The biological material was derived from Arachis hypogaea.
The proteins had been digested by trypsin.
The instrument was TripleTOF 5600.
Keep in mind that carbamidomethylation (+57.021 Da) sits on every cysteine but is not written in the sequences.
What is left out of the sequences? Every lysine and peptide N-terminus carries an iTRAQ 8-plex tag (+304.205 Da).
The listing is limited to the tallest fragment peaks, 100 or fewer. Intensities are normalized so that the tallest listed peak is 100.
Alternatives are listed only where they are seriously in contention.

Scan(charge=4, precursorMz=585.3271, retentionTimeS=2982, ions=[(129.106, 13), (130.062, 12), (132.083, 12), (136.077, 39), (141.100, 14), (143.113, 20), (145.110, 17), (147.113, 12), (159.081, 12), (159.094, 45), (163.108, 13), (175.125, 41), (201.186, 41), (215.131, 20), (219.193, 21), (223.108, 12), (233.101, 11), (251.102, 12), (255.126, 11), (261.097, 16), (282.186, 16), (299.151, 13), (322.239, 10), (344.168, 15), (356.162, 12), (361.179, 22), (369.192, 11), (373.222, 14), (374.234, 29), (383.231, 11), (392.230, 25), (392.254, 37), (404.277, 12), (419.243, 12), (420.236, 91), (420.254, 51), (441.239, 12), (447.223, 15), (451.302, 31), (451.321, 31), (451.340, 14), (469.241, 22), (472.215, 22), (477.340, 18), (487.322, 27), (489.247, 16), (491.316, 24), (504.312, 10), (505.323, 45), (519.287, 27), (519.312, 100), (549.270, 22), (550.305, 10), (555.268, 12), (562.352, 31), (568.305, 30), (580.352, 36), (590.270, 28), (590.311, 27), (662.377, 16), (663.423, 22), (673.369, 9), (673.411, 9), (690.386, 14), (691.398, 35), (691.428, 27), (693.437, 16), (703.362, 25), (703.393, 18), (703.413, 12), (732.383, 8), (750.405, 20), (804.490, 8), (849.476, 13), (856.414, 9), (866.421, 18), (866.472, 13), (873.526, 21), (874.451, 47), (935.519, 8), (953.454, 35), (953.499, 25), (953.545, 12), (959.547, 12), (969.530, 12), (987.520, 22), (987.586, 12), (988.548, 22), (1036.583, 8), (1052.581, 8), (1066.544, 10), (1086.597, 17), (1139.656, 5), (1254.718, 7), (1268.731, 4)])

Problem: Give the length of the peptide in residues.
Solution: It has 17 residues.

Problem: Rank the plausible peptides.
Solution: {"DVPGSGGLVLSVMELEK": 0.99}

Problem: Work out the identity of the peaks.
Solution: 420.236 = b1, 451.321 = y1, 491.316 = a2, 519.312 = b2, 562.352 = y2-H2O, 580.352 = y2, 673.369 = b4, 693.437 = y3, 804.490 = y4-H2O, 874.451 = b7, 935.519 = y5-H2O, 953.545 = y5, 969.530 = b8-H2O, 987.520 = b8, 1052.581 = y6, 1086.597 = b9, 1268.731 = b11-H2O
Further peaks fit a co-eluting peptide: SIWISYLTQADR, 3+, precursor 586.32. Ions: 361.179 = y3, 505.323 = b2, 691.398 = b3, 703.362 = y6, 953.454 = y8, 1066.544 = y9